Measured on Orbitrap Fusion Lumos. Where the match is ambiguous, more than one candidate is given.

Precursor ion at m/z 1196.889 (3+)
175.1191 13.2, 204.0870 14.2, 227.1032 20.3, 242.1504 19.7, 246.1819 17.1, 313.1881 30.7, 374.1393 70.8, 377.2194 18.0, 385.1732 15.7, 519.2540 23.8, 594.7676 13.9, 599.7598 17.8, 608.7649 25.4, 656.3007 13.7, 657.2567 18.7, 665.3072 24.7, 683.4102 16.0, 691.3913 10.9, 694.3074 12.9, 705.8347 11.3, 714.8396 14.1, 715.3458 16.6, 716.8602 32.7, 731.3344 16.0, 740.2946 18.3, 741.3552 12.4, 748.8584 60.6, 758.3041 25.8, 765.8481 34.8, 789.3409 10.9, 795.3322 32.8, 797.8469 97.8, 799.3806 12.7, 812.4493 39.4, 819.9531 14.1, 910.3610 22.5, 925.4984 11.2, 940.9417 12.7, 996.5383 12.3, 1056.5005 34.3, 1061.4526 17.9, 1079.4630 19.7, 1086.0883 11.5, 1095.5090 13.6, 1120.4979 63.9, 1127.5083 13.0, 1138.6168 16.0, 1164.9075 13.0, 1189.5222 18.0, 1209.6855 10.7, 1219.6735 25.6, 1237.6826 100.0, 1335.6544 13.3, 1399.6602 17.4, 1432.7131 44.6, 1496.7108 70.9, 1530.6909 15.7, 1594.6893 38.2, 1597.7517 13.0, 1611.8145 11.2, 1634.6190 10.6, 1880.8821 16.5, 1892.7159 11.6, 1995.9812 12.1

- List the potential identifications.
  1. LQALKEEPQTVPEM[Oxidation]PGETPPLS[Phospho]PIDM[Oxidation]ESQER (prob. 99%)

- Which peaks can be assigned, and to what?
  175.12 = y1; 227.10 = internal-EP; 242.15 = b2; 313.19 = b3; 374.14 = internal-PEM[Oxidation]; 385.17 = internal-PGET; 519.25 = y4; 657.26 = internal-PEM[Oxidation]PGE; 683.41 = b6; 731.33 = y6-CH4SO; 748.86 = y13-H3PO4(2+); 765.85 = y13-CH4SO(2+); 789.34 = y13-NH3(2+); 795.33 = y6; 797.85 = y13(2+); 799.38 = y14-H3PO4(2+); 812.45 = b7; 910.36 = y7; 940.94 = y17-H3PO4(2+); 1056.50 = y9-CH4SO; 1120.50 = y9; 1127.51 = y20-H3PO4(2+); 1138.62 = b10; 1189.52 = y10-H3PO4; 1209.69 = a11; 1219.67 = b11-H2O; 1237.68 = b11; 1399.66 = y12-H3PO4; 1496.71 = y13-H3PO4; 1530.69 = y13-CH4SO; 1594.69 = y13; 1597.75 = y14-H3PO4; 1880.88 = y17-H3PO4

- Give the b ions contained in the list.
  b2, b3, b6, b7, b10 and b11.

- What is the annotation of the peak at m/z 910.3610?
  The ion at m/z 910.3610 is y7, corresponding to the last 7 residues (DMESQER), charge 1+.

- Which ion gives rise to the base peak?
  Assignment for m/z 1237.6826: b11, i.e. the first 11 residues (LQALKEEPQTV), charge 1+.

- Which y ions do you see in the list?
  y1, y4, y6, y7, y9 and y13.